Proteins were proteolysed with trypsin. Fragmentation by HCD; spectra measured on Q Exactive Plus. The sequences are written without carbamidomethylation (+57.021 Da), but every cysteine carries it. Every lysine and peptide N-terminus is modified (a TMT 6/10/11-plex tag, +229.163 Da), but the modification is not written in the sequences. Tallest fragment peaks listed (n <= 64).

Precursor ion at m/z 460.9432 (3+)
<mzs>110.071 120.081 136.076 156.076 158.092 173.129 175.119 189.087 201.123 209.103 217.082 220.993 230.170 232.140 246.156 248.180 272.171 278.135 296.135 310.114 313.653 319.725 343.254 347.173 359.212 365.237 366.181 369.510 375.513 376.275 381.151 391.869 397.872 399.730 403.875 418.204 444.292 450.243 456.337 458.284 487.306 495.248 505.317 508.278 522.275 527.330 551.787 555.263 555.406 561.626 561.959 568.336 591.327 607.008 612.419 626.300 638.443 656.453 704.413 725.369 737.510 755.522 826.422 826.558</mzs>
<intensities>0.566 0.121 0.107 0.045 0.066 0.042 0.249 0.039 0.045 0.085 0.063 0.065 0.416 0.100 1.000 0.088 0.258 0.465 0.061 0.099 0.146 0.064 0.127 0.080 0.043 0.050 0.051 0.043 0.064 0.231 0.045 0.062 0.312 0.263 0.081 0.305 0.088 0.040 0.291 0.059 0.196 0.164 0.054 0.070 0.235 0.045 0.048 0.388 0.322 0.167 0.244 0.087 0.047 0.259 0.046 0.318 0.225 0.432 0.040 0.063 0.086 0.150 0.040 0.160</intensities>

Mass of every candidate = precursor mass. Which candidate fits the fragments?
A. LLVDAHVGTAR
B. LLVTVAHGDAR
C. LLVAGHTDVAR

The answer is B. Matched b and y ions per candidate: 7 for A, 16 for B and 7 for C.

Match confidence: secure
Annotated peaks:
ion	m/z
y2	246.16
imm(H)	110.07
y5++	278.14
b4	656.45
whole tag	230.17
y5	555.26
b3	555.41
y6	626.30
y4	418.20
b2	456.34
y1	175.12
b4-H2O	638.44
b6	826.56
b5	755.52
y6++	313.65
b1	343.25
internal-HGD	310.11
b9++	568.34
b5-H2O	737.51
internal-AH	209.10
y1-NH3	158.09
y7	725.37
internal-VT	201.12
internal-AHGD	381.15
internal-VT-CO	173.13
y8	826.42